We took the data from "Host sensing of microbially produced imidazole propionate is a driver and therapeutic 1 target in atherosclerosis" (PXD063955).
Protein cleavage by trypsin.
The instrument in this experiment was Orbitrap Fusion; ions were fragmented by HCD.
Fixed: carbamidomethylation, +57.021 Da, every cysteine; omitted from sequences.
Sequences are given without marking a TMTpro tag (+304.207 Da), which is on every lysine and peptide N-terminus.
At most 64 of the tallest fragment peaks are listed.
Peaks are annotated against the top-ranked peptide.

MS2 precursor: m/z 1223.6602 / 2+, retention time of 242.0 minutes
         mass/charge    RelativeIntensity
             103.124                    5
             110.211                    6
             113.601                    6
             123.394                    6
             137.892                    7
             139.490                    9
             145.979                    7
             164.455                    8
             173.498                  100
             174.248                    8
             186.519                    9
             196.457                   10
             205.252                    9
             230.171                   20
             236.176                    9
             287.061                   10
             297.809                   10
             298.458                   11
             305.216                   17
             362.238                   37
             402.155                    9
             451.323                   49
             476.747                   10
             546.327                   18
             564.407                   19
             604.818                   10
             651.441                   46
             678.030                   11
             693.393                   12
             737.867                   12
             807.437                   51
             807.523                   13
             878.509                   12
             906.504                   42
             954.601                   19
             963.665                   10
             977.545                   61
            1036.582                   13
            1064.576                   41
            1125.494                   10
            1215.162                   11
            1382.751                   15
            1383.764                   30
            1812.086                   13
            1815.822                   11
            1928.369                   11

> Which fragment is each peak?
y1 (451.323), y2 (564.407), y3 (651.441), y6 (954.601), y10 (1382.751), b1 (362.238), b3 (546.327), b4 (693.393), b5 (807.437), b6 (906.504), b7 (977.545), b8 (1064.576), a6 (878.509), a8 (1036.582), parent-NH3^2+ (1215.162), tag ion (305.216)

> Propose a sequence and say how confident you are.
GPSFNVASPESDFGVSLK [almost certain]

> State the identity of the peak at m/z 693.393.
The ion observed at m/z 693.393 is b4. It represents the first 4 residues (GPSF), charge 1+.

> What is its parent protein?
AHNAK nucleoprotein (Ahnak, E9Q616), residues 5318 to 5335.

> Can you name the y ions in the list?
y1, y2, y3, y6 and y10.

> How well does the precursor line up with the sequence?
The deviation from the calculated m/z of 1223.6591 is +0.9 ppm.